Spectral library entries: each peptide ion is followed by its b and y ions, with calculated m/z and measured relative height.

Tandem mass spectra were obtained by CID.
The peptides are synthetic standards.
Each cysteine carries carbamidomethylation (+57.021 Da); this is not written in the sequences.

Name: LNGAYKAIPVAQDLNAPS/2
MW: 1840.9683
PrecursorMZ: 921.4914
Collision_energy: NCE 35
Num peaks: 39
274.140 1 y3
285.156 1 b3
356.193 1 b4
388.183 1 y4
464.766 1 b9²⁺
501.267 1 y5
514.300 1 b10²⁺
519.256 1 b5
549.819 1 b11²⁺
616.294 1 y6
647.351 2 b6
662.367 1 y13²⁺
671.362 2 b13²⁺
718.388 6 b7
727.904 2 b14²⁺
743.899 1 y14²⁺
744.352 3 y7
779.417 1 y15²⁺
784.925 5 b15²⁺
815.389 9 y8
820.444 67 b16²⁺
831.472 100 b8
864.949 1 y17²⁺
868.970 9 b17²⁺
914.458 1 y9
928.525 1 b9
1011.511 89 y10
1027.594 13 b10
1098.631 8 b11
1124.595 4 y11
1195.632 2 y12
1226.689 6 b12
1323.727 3 y13
1341.716 3 b13
1454.800 5 b14
1486.790 1 y14
1568.843 5 b15
1614.849 1 y16
1639.880 14 b16

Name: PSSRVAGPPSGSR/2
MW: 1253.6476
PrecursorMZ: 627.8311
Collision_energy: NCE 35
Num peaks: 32
185.092 5 b2
262.151 7 y2
272.124 7 b3
319.172 9 y3
328.180 4 b7²⁺
329.169 4 y7²⁺
376.706 13 b8²⁺
406.204 5 y4
414.222 4 y9²⁺
425.233 5 b9²⁺
428.225 49 b4
468.749 5 b10²⁺
492.273 13 y10²⁺
497.259 12 b11²⁺
503.257 15 y5
527.294 24 b5
535.789 44 y11²⁺
540.775 39 b12²⁺
579.305 62 y12²⁺
598.331 46 b6
600.310 57 y6
655.352 40 b7
657.331 81 y7
728.369 89 y8
752.405 7 b8
827.437 100 y9
849.458 7 b9
936.490 8 b10
983.538 7 y10
993.511 13 b11
1080.543 15 b12
1157.602 1 y12

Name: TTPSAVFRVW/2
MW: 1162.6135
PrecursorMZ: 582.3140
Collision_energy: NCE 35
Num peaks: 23
203.103 2 b2
205.097 2 y1
300.155 1 b3
304.166 2 y2
353.705 1 y5²⁺
387.187 1 b4
389.224 1 y6²⁺
430.735 1 b8²⁺
432.740 1 y7²⁺
458.225 1 b5
460.267 2 y3
481.266 100 y8²⁺
531.790 1 y9²⁺
557.293 2 b6
607.335 5 y4
704.361 1 b7
706.404 4 y5
777.441 1 y6
860.462 3 b8
864.473 1 y7
959.531 6 b9
961.525 7 y8
1062.573 1 y9

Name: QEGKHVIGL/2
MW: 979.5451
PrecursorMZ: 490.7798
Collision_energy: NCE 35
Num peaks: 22
189.123 58 y2
222.116 1 b4²⁺
258.108 26 b2
290.646 1 b5²⁺
302.207 65 y3
315.130 3 b3
333.719 3 y6²⁺
340.180 4 b6²⁺
362.229 23 y7²⁺
396.722 77 b7²⁺
401.276 15 y4
425.233 71 b8²⁺
426.751 13 y8²⁺
443.225 8 b4
538.335 61 y5
580.284 1 b5
666.430 4 y6
679.352 36 b6
723.451 100 y7
792.436 17 b7
849.458 5 b8
852.494 8 y8

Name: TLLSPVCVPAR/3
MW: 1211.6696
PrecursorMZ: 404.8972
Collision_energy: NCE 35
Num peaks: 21
172.108 11 y3²⁺
175.119 4 y1
215.139 9 b2
221.642 3 y4²⁺
246.156 3 y2
301.658 16 y5²⁺
328.223 4 b3
343.209 100 y3
351.192 6 y6²⁺
399.718 1 y7²⁺
415.255 1 b4
442.277 22 y4
443.234 9 y8²⁺
499.776 14 y9²⁺
512.308 9 b5
556.318 5 y10²⁺
602.308 11 y5
611.376 6 b6
701.376 1 y6
771.407 12 b7
870.475 2 b8